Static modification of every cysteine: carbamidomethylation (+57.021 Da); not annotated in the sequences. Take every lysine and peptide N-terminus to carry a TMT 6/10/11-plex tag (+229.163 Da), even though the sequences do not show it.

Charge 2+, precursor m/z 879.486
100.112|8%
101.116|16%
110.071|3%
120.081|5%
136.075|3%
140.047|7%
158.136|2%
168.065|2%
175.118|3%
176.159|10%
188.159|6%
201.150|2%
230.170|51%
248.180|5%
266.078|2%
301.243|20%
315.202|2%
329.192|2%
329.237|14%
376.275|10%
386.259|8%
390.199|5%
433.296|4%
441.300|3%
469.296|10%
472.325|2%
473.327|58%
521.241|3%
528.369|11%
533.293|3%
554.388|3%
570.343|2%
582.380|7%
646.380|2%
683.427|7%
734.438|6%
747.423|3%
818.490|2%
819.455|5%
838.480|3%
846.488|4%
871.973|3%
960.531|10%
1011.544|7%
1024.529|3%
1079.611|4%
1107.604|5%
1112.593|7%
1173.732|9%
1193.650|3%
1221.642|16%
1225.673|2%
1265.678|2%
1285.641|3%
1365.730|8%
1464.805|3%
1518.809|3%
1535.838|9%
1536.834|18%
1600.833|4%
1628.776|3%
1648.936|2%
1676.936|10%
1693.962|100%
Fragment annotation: 376.275 = y1 | 473.327 = y2 | 734.438 = y4 | 1011.544 = y6 | 1112.593 = y7 | 1225.673 = y8 | 329.237 = b1 | 386.259 = b2 | 533.293 = b3 | 646.380 = b4 | 747.423 = b5 | 1024.529 = b7 | 1285.641 = b9 | 570.343 = y3-NH3 | 1365.730 = y10-CH4SO | 469.296 = b3-CH4SO | 582.380 = b4-CH4SO | 683.427 = b5-CH4SO | 846.488 = b6-CH4SO | 960.531 = b7-CH4SO | 1107.604 = b8-CH4SO | 1221.642 = b9-CH4SO | 301.243 = a1 | 120.081 = immonium F | 136.075 = immonium Y | 230.170 = tag ion
Peptide candidates:
* VGM[+15.9949]ITYNFNPK, 99%
Modified residues: oxidation on M3
Elemental formula: C75[13C]8H130N16[15N]2O21S
Matched intensity: 49%

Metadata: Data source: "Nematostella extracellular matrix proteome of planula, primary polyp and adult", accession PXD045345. Biological source: Nematostella vectensis. The protease here was trypsin. Data acquired on Q Exactive.